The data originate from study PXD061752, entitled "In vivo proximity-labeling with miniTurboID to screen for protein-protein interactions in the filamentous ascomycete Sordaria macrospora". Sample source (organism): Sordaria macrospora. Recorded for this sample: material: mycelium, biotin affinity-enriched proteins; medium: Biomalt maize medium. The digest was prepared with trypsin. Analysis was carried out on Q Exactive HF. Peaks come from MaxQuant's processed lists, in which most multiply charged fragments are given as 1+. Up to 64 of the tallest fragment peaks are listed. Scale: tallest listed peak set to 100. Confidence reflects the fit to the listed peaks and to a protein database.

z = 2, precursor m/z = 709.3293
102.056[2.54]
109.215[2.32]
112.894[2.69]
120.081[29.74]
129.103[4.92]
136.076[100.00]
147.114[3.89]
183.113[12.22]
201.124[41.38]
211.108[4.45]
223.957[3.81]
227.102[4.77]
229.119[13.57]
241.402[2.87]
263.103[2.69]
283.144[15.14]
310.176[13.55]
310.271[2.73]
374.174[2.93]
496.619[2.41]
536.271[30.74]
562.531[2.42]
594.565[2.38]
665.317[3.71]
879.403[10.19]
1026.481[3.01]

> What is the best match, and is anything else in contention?
EVYFDVEPEYK (very strong, 99%)

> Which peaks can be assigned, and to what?
102.056 = a1 | 120.081 = imm. F | 129.103 = y1-H2O | 136.076 = imm. Y | 147.114 = y1 | 201.124 = a2 | 211.108 = b2-H2O | 227.102 = int(EP) | 229.119 = b2 | 263.103 = int(FD) | 310.176 = y2 | 374.174 = b3-H2O | 536.271 = y4 | 665.317 = y5 | 879.403 = y7 | 1026.481 = y8

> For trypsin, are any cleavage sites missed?
Missed cleavages: none.

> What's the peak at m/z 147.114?
Identity of m/z 147.114: y1 - the last residue (K), charge 1+.